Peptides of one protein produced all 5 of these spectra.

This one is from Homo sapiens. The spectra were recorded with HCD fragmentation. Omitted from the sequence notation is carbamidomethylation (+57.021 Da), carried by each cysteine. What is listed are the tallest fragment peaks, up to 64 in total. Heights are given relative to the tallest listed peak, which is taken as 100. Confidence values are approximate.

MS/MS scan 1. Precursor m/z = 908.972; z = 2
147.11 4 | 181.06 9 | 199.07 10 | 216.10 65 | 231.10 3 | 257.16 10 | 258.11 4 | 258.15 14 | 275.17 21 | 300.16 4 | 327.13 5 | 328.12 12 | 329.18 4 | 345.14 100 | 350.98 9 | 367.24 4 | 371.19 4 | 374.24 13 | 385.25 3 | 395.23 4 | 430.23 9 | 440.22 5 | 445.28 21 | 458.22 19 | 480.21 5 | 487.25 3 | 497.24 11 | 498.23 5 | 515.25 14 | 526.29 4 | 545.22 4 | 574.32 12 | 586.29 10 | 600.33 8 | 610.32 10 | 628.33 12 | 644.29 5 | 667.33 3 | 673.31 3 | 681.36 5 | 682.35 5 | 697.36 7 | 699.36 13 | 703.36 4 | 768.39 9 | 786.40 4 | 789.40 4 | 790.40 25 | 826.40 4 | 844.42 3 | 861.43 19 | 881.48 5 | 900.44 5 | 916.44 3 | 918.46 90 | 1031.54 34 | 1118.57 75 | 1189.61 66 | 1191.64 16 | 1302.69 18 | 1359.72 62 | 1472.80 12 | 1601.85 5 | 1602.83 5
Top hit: SQEIGLASLGASEEAVQK
Match probability: 99%
Identified fragments: y1 147.11, b2-NH3 199.07, b2 216.10, y2-H2O 257.16, internal-QE 258.11, y2-NH3 258.15, y2 275.17, internal-EIG 300.16, b3-H2O 327.13, b3-NH3 328.12, internal-GLAS 329.18, b3 345.14, internal-QEI 371.19, y3 374.24, internal-LASL 385.25, a4 430.23, b4-H2O 440.22, y4 445.28, b4 458.22, a5 487.25, b5-H2O 497.24, b5-NH3 498.23, b5 515.25, y5 574.32, a6 600.33, b6-H2O 610.32, b6 628.33, b7-H2O 681.36, b7 699.36, y6 703.36, b8-H2O 768.39, b8 786.40, y7 790.40, y8 861.43, b9-H2O 881.48, y9 918.46, y10 1031.54, y11 1118.57, y12 1189.61, y13 1302.69, y14 1359.72, y15 1472.80, y16 1601.85

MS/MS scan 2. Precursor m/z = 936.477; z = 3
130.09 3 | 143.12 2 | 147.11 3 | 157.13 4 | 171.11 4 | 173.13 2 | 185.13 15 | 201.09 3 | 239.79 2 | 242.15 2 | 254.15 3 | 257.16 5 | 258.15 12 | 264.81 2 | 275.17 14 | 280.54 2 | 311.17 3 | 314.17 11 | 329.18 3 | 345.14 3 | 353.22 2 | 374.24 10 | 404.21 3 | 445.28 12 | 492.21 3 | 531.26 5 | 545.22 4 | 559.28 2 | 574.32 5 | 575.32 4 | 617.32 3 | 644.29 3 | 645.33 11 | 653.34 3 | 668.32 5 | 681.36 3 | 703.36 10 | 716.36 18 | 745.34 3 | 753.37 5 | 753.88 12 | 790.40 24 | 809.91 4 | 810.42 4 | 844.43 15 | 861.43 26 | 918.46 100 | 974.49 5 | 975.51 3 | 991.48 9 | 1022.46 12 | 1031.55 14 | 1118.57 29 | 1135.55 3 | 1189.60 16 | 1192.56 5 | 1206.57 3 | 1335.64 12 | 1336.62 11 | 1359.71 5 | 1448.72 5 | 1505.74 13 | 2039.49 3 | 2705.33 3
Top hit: LAEPSFAQFSQEIGLASLGASEEAVQK
Match probability: 99%
Identified fragments: y1-NH3 130.09, internal-IG-CO 143.12, y1 147.11, a2 157.13, internal-IG 171.11, b2 185.13, internal-AE 201.09, internal-GLA 242.15, y2-H2O 257.16, y2-NH3 258.15, y2 275.17, b3 314.17, internal-GLAS 329.18, internal-SQE 345.14, y3 374.24, y4 445.28, internal-FSQE 492.21, internal-PSFAQ 531.26, y5 574.32, b6 645.33, y6 703.36, b7 716.36, y7 790.40, b8 844.43, y8 861.43, y9 918.46, b9 991.48, y10 1031.55, y11 1118.57, y12 1189.60, b11 1206.57, b12 1335.64, y14 1359.71, b13 1448.72, b14 1505.74

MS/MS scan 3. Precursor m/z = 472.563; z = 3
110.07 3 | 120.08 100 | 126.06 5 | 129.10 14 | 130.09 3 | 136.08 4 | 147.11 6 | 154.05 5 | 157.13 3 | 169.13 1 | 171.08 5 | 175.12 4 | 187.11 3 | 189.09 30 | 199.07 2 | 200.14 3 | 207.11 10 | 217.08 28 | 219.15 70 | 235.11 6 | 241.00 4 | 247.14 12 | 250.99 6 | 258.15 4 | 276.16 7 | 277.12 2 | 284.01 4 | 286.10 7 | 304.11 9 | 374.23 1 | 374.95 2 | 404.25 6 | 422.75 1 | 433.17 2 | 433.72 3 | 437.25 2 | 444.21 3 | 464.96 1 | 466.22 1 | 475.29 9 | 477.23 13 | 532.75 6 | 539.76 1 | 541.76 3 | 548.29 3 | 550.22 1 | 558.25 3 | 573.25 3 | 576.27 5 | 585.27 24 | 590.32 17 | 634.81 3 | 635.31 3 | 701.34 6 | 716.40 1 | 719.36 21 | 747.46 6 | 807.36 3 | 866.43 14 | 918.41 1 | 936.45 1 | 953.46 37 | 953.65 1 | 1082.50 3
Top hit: FVSESFEDAKEK
Match probability: 99%
Identified fragments: imm. F 120.08, y1-H2O 129.10, y1-NH3 130.09, y1 147.11, internal-VS 187.11, internal-SE-CO 189.09, internal-SE-H2O 199.07, internal-AK 200.14, internal-SF-CO 207.11, internal-SE 217.08, a2 219.15, internal-SF 235.11, b2 247.14, y2-H2O 258.15, y2 276.16, internal-FE 277.12, internal-SES-H2O 286.10, internal-SES 304.11, y3 404.25, y7++ 433.72, internal-EDAK 444.21, y4 475.29, y8++ 477.23, y9-H2O++ 532.75, y9++ 541.76, y10-H2O++ 576.27, y10++ 585.27, y5 590.32, y11++ 634.81, y11++ isotope 635.31, y6-H2O 701.34, y6 719.36, y7 866.43, y8 953.46, y9 1082.50

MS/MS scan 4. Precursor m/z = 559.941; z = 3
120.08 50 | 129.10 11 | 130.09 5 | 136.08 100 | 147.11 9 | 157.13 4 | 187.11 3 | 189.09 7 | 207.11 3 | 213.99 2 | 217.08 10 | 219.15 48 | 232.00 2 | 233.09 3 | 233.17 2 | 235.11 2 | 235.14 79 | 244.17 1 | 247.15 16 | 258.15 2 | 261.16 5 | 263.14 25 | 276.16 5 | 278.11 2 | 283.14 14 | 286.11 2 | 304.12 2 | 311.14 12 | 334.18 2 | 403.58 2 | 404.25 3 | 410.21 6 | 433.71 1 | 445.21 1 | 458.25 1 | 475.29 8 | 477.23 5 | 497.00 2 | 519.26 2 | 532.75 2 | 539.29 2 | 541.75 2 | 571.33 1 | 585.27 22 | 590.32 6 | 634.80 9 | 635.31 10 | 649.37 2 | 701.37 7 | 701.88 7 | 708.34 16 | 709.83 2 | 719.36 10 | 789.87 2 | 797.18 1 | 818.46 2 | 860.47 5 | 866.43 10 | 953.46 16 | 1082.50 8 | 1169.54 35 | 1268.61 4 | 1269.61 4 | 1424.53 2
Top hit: VYFVSESFEDAKEK
Match probability: 99%
Identified fragments: imm. F 120.08, y1-H2O 129.10, y1-NH3 130.09, imm. Y 136.08, y1 147.11, internal-VS 187.11, internal-SE-CO 189.09, internal-SF-CO 207.11, internal-SE 217.08, internal-FV-CO 219.15, internal-SF 235.11, a2 235.14, internal-FV 247.15, y2-H2O 258.15, b2 263.14, y2 276.16, internal-YF-CO 283.14, internal-SES-H2O 286.11, internal-SES 304.12, internal-YF 311.14, internal-FVS 334.18, y3 404.25, b3 410.21, y7++ 433.71, y4 475.29, y8++ 477.23, y9-H2O++ 532.75, y10++ 585.27, y5 590.32, y11++ 634.80, y11++ isotope 635.31, y12++ 708.34, y6 719.36, y13++ 789.87, y7 866.43, y8 953.46, y9 1082.50, y10 1169.54, y11 1268.61, y11 isotope 1269.61

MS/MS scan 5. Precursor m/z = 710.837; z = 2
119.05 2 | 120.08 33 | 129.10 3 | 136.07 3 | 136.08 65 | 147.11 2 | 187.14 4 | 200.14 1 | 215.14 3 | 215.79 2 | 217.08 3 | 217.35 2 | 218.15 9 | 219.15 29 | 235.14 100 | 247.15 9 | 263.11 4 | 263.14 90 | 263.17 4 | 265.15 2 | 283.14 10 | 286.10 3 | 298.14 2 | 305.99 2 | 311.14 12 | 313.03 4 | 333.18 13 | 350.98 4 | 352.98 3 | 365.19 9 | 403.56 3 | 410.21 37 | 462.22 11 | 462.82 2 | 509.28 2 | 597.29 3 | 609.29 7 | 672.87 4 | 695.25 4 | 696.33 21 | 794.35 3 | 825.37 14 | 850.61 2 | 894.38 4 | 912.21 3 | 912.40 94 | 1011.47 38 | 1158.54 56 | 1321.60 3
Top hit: VYFVSESFEDAK
Match probability: 99%
Identified fragments: imm. F 120.08, y1-H2O 129.10, imm. Y 136.08, y1 147.11, internal-SE 217.08, y2 218.15, internal-FV-CO 219.15, a2 235.14, internal-FV 247.15, b2 263.14, internal-YF-CO 283.14, internal-YF 311.14, y3 333.18, b3 410.21, y4 462.22, b4 509.28, y5 609.29, y6 696.33, y7 825.37, y8-H2O 894.38, y8 912.40, y9 1011.47, y10 1158.54, y11 1321.60

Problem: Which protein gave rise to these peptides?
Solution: Tryptophan 5-hydroxylase 1 (TPH1, P17752).

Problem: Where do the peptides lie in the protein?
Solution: LAEPSFAQFSQEIGLASLGASEEAVQK (281-307), SQEIGLASLGASEEAVQK (290-307), VYFVSESFEDAK (372-383), VYFVSESFEDAKEK (372-385), FVSESFEDAKEK (374-385).

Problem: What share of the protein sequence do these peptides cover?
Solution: The peptides cover 41 of the 444 residues, i.e. 9%.